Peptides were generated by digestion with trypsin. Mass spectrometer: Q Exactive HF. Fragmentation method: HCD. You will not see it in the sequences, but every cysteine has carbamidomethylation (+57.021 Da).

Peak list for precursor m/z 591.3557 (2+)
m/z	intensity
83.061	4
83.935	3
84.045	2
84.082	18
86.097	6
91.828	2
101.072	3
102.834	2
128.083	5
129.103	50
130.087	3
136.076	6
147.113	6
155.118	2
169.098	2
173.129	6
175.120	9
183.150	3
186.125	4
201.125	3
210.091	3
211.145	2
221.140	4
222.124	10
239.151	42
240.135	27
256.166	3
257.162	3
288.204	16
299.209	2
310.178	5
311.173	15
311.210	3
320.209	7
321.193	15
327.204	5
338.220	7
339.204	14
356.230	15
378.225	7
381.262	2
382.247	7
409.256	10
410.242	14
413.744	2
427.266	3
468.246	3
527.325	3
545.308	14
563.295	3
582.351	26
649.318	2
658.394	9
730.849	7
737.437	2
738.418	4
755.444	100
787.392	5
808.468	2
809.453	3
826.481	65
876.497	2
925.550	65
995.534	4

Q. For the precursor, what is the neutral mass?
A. That works out to 1180.697 Da: (m/z − 1.00728) × 2.

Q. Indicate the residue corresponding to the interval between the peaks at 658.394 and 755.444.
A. For a gap of 97.050, the match is proline (P), with residue mass 97.053.

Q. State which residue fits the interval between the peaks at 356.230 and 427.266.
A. Peak-to-peak difference 71.036; matches alanine (A), residue mass 71.037.

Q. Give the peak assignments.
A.
175.120 y1 +R
288.204 y2 +L
545.308 y5 +GAE
658.394 y6 +L
755.444 y7 +P
378.225 y7^2+
826.481 y8 +A
413.744 y8^2+
925.550 y9 +V
527.325 y10^2+ +K
257.162 b2 +QK
356.230 b3 +V
427.266 b4 +A
737.437 y7-18
738.418 y7-17
808.468 y8-18
809.453 y8-17
239.151 b2-18
240.135 b2-17
338.220 b3-18
339.204 b3-17
409.256 b4-18
410.242 b4-17
876.497 b9-18
101.072 a1
582.351 precursor-18^2+
169.098 internal AP
183.150 internal PL-28
211.145 internal PL
299.209 internal KVA
468.246 internal PLGAE
84.045 Imm-E-18
84.082 Imm-K-17
86.097 Imm-L/I

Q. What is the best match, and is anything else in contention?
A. {"QKVAPLGAELR": 0.99}

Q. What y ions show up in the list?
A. y1, y2, y5, y6, y7, y8, y9 and y10.